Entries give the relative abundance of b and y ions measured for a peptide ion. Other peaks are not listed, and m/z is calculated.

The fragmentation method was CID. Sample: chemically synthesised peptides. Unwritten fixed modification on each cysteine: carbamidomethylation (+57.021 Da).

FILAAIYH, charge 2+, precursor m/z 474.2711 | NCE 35
m/z:261.160, i:39, assignment:b(2) | m/z:319.140, i:3, assignment:y(2)
m/z:344.195, i:3, assignment:y(6)++ | m/z:374.244, i:12, assignment:b(3)
m/z:432.224, i:7, assignment:y(3) | m/z:445.281, i:9, assignment:b(4)
m/z:503.261, i:14, assignment:y(4) | m/z:516.318, i:5, assignment:b(5)
m/z:574.298, i:21, assignment:y(5) | m/z:629.402, i:2, assignment:b(6)
m/z:687.382, i:100, assignment:y(6)

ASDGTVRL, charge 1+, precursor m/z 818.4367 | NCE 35
m/z:387.271, i:1, assignment:y(3) | m/z:432.173, i:15, assignment:b(5)
m/z:531.241, i:1, assignment:b(6) | m/z:545.341, i:100, assignment:y(5)
m/z:660.367, i:3, assignment:y(6) | m/z:687.342, i:13, assignment:b(7)

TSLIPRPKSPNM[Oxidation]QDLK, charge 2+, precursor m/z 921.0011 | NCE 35
m/z:668.409, i:17, assignment:b(6) | m/z:669.864, i:11, assignment:b(12)++
m/z:713.877, i:33, assignment:y(12)++ | m/z:770.419, i:11, assignment:y(13)++
m/z:791.406, i:100, assignment:b(14)++ | m/z:826.961, i:39, assignment:y(14)++
m/z:847.948, i:22, assignment:b(15)++ | m/z:861.413, i:17, assignment:y(7)
m/z:893.557, i:33, assignment:b(8) | m/z:948.445, i:11, assignment:y(8)
m/z:980.589, i:17, assignment:b(9) | m/z:1173.593, i:11, assignment:y(10)
m/z:1426.747, i:17, assignment:y(12) | m/z:1581.805, i:6, assignment:b(14)

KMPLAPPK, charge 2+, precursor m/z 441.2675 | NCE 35
m/z:244.166, i:3, assignment:y(2) | m/z:260.143, i:12, assignment:b(2)
m/z:311.700, i:9, assignment:y(6)++ | m/z:341.218, i:16, assignment:y(3)
m/z:368.215, i:2, assignment:b(7)++ | m/z:377.220, i:6, assignment:y(7)++
m/z:412.255, i:4, assignment:y(4) | m/z:525.340, i:2, assignment:y(5)
m/z:541.317, i:7, assignment:b(5) | m/z:622.392, i:100, assignment:y(6)
m/z:638.369, i:2, assignment:b(6) | m/z:735.422, i:3, assignment:b(7)
m/z:753.433, i:33, assignment:y(7)

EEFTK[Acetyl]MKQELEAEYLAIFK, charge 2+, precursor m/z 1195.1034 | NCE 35
m/z:406.161, i:5, assignment:b(3) | m/z:407.265, i:18, assignment:y(3)
m/z:478.302, i:23, assignment:y(4) | m/z:507.209, i:4, assignment:b(4)
m/z:591.386, i:17, assignment:y(5) | m/z:597.279, i:3, assignment:b(9)++
m/z:653.821, i:1, assignment:b(10)++ | m/z:663.353, i:2, assignment:y(11)++
m/z:677.314, i:16, assignment:b(5) | m/z:718.342, i:6, assignment:b(11)++
m/z:727.382, i:4, assignment:y(12)++ | m/z:753.861, i:8, assignment:b(12)++
m/z:754.450, i:41, assignment:y(6) | m/z:791.430, i:9, assignment:y(13)++
m/z:808.355, i:18, assignment:b(6) | m/z:818.382, i:26, assignment:b(13)++
m/z:856.950, i:3, assignment:y(14)++ | m/z:883.492, i:26, assignment:y(7)
m/z:899.914, i:36, assignment:b(14)++ | m/z:936.450, i:15, assignment:b(7)
m/z:942.003, i:32, assignment:y(15)++ | m/z:954.529, i:59, assignment:y(8)
m/z:956.456, i:16, assignment:b(15)++ | m/z:991.974, i:27, assignment:b(16)++
m/z:992.527, i:52, assignment:y(16)++ | m/z:1048.516, i:21, assignment:b(17)++
m/z:1064.508, i:34, assignment:b(8) | m/z:1066.061, i:95, assignment:y(17)++
m/z:1083.572, i:50, assignment:y(9) | m/z:1122.051, i:10, assignment:b(18)++
m/z:1130.582, i:33, assignment:y(18)++ | m/z:1196.656, i:6, assignment:y(10)
m/z:1306.635, i:32, assignment:b(10) | m/z:1325.699, i:64, assignment:y(11)
m/z:1435.677, i:44, assignment:b(11) | m/z:1453.757, i:100, assignment:y(12)
m/z:1506.714, i:23, assignment:b(12) | m/z:1581.852, i:92, assignment:y(13)
m/z:1635.757, i:31, assignment:b(13) | m/z:1712.893, i:68, assignment:y(14)
m/z:1798.820, i:9, assignment:b(14) | m/z:1882.998, i:7, assignment:y(15)
m/z:1911.904, i:15, assignment:b(15) | m/z:1982.942, i:24, assignment:b(16)
m/z:1984.046, i:12, assignment:y(16)

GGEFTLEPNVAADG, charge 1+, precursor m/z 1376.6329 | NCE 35
m/z:605.293, i:1, assignment:b(6) | m/z:643.305, i:100, assignment:y(7)
m/z:734.336, i:9, assignment:b(7) | m/z:772.347, i:17, assignment:y(8)
m/z:885.431, i:9, assignment:y(9) | m/z:945.431, i:3, assignment:b(9)
m/z:1044.500, i:49, assignment:b(10) | m/z:1115.537, i:50, assignment:b(11)
m/z:1133.547, i:5, assignment:y(11) | m/z:1186.574, i:33, assignment:b(12)
m/z:1301.601, i:32, assignment:b(13)

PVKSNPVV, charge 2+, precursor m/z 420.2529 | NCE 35
m/z:197.128, i:3, assignment:b(2) | m/z:312.179, i:4, assignment:b(6)++
m/z:314.207, i:2, assignment:y(3) | m/z:361.713, i:100, assignment:b(7)++
m/z:526.298, i:2, assignment:b(5) | m/z:643.377, i:7, assignment:y(6)
m/z:722.420, i:3, assignment:b(7) | m/z:742.446, i:1, assignment:y(7)

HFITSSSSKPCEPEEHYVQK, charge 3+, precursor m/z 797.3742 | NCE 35
m/z:275.171, i:2, assignment:y(2) | m/z:285.135, i:24, assignment:b(2)
m/z:337.169, i:1, assignment:b(6)++ | m/z:374.240, i:3, assignment:y(3)
m/z:380.685, i:16, assignment:b(7)++ | m/z:398.219, i:8, assignment:b(3)
m/z:402.206, i:1, assignment:y(6)++ | m/z:499.266, i:2, assignment:b(4)
m/z:515.254, i:3, assignment:y(8)++ | m/z:537.303, i:5, assignment:y(4)
m/z:586.298, i:5, assignment:b(5) | m/z:616.790, i:2, assignment:b(11)++
m/z:659.790, i:3, assignment:y(10)++ | m/z:673.330, i:4, assignment:b(6)
m/z:674.362, i:6, assignment:y(5) | m/z:681.311, i:6, assignment:b(12)++
m/z:708.317, i:30, assignment:y(11)++ | m/z:760.362, i:9, assignment:b(7)
m/z:772.364, i:5, assignment:y(12)++ | m/z:815.880, i:3, assignment:y(13)++
m/z:847.394, i:4, assignment:b(8) | m/z:859.396, i:11, assignment:y(14)++
m/z:902.912, i:12, assignment:y(15)++ | m/z:927.410, i:5, assignment:b(16)++
m/z:932.447, i:1, assignment:y(7) | m/z:946.428, i:15, assignment:y(16)++
m/z:975.489, i:12, assignment:b(9) | m/z:996.952, i:46, assignment:y(17)++
m/z:1008.941, i:9, assignment:b(17)++ | m/z:1029.500, i:15, assignment:y(8)
m/z:1053.494, i:100, assignment:y(18)++ | m/z:1058.476, i:24, assignment:b(18)++
m/z:1122.505, i:6, assignment:b(19)++ | m/z:1127.028, i:35, assignment:y(19)++
m/z:1158.543, i:2, assignment:y(9) | m/z:1318.573, i:1, assignment:y(10)
m/z:1361.615, i:3, assignment:b(12) | m/z:1415.626, i:13, assignment:y(11)

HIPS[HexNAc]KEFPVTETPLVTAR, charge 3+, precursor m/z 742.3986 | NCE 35
m/z:223.640, i:5, assignment:y(4)++ | m/z:251.150, i:11, assignment:b(2)
m/z:347.204, i:1, assignment:y(3) | m/z:592.338, i:4, assignment:y(11)++
m/z:656.409, i:13, assignment:y(6) | m/z:665.872, i:2, assignment:y(12)++
m/z:670.348, i:1, assignment:b(10)++ | m/z:730.393, i:2, assignment:y(13)++
m/z:757.457, i:5, assignment:y(7) | m/z:785.393, i:2, assignment:b(12)++
m/z:794.441, i:1, assignment:y(14)++ | m/z:886.499, i:87, assignment:y(8)
m/z:988.023, i:100, assignment:y(16)++ | m/z:990.520, i:1, assignment:b(16)++
m/z:1042.520, i:2, assignment:b(7) | m/z:1044.565, i:2, assignment:y(17)++
m/z:1086.615, i:2, assignment:y(10) | m/z:1183.668, i:6, assignment:y(11)
m/z:1330.737, i:1, assignment:y(12)

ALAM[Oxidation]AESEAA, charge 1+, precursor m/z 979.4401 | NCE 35
m/z:403.201, i:1, assignment:b(4) | m/z:474.238, i:5, assignment:b(5)
m/z:506.209, i:1, assignment:y(5) | m/z:577.246, i:1, assignment:y(6)
m/z:603.281, i:12, assignment:b(6) | m/z:690.313, i:10, assignment:b(7)
m/z:724.282, i:4, assignment:y(7) | m/z:795.319, i:5, assignment:y(8)
m/z:819.355, i:47, assignment:b(8) | m/z:890.392, i:100, assignment:b(9)
m/z:908.403, i:2, assignment:y(9)